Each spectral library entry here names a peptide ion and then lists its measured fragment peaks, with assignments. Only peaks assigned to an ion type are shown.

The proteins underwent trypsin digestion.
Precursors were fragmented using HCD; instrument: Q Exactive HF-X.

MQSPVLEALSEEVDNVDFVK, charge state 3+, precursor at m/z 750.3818
102.056 : 0.457 imm(E)
104.054 : 0.441 imm(M)
120.082 : 0.200 imm(F)
129.104 : 0.163 y1-H2O
130.088 : 0.188 y1-NH3
147.115 : 0.549 y1
173.130 : 0.148 internal LS-CO
185.167 : 0.230 internal VL-CO
189.089 : 0.147 internal SE-CO
201.125 : 0.219 internal LS
213.162 : 0.238 internal VL
217.084 : 0.317 internal SE
243.135 : 0.120 internal LE
246.183 : 0.264 y2
260.109 : 0.489 b2
310.216 : 0.177 internal PVL
314.173 : 0.208 internal LEA
346.128 : 0.265 internal SEE
347.141 : 0.211 b3
393.254 : 0.319 y3
397.250 : 0.150 internal SPVL
439.256 : 0.163 internal PVLE
508.286 : 0.483 y4
510.295 : 0.146 internal PVLEA
543.263 : 0.375 b5
607.346 : 0.176 y5
639.332 : 0.114 b6-NH3
656.345 : 0.329 b6
721.389 : 0.294 y6
785.386 : 0.405 b7
836.424 : 1.000 y7
839.412 : 0.161 b8-NH3
856.438 : 0.606 b8
935.495 : 0.681 y8
969.499 : 0.132 b9
1064.538 : 0.531 y9
1193.557 : 0.272 y10
1280.596 : 0.398 y11
Match confidence: very high

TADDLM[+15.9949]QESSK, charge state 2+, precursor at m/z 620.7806
101.072 : 0.111 imm(Q)
129.104 : 0.311 y1-H2O
130.088 : 0.179 y1-NH3
145.099 : 1.000 a2
147.115 : 0.367 y1
173.094 : 0.707 b2
270.111 : 0.156 b3-H2O
288.123 : 0.154 b3
321.180 : 0.190 y3
403.152 : 0.119 b4
450.224 : 0.113 y4
578.290 : 0.179 y5
661.321 : 0.115 y6-CH4SO
725.323 : 0.313 y6
838.407 : 0.150 y7
953.431 : 0.161 y8
1004.469 : 0.236 y9-CH4SO
1068.465 : 0.530 y9
Match confidence: very high